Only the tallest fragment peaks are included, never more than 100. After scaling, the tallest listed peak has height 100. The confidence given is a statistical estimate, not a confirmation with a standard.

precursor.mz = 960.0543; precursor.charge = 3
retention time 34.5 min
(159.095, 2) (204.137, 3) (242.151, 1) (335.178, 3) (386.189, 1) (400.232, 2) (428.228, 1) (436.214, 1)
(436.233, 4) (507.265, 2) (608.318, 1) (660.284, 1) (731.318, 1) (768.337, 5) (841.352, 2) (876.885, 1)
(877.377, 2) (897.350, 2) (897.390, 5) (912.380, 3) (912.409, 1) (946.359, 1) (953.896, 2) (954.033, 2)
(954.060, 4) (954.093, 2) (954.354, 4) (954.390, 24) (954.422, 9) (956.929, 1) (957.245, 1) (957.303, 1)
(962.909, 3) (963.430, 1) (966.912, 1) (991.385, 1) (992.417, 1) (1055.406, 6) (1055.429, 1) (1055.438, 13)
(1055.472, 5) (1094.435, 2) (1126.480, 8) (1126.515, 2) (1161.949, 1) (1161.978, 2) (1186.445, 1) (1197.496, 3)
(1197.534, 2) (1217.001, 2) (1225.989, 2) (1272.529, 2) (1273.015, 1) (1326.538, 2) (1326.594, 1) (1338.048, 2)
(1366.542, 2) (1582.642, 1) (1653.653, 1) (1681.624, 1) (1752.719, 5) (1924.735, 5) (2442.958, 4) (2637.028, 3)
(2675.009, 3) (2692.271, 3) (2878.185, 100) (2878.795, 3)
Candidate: GLAWQDC[Carbamidomethyl]DFKDSEEAATGEC[Carbamidomethyl]TATMGK
Assignment confidence: 99%
Mods: carbamidomethylation on C7 and carbamidomethylation on C20 | Chemical formula: C118H180N32O46S3 | Calculated monoisotopic mass: 2877.1892 Da | Matched intensity: 72% | Backbone bonds with an ion: 16 of 25 | Protein's organism: Mus musculus | Neutral mass: 2877.141 Da
Fragment annotation:
- 2878.185: p
- 954.390: y9
- 1055.438: y10
- 1126.480: y11
- 1752.719: b15
- 768.337: y7
- 897.390: y8
- 954.060: p-H2O^3
- 2442.958: b22
- 2637.028: y23
- 912.380: b16^2
- 335.178: y3
- 204.137: y2
- 962.909: b17^2
- 841.352: b14^2
- 1272.529: b23^2
- 1338.048: b24^2
- 400.232: a4
- 1225.989: y22^2
- 1197.534: y12
- 953.896: b17-H2O^2
- 507.265: y5
- 1217.001: y22-H2O^2
- 1366.542: b25^2
- 946.359: b8
- 428.228: b4
- 1161.949: y21^2
- 966.912: y18^2
- 608.318: y6
- 242.151: b3
- 436.214: y4
- 660.284: b11-NH3^2

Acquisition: The sample is from Mus musculus. Recorded for this sample: material: urine. Proteins were cut into peptides with trypsin. These spectra were measured on TripleTOF 5600.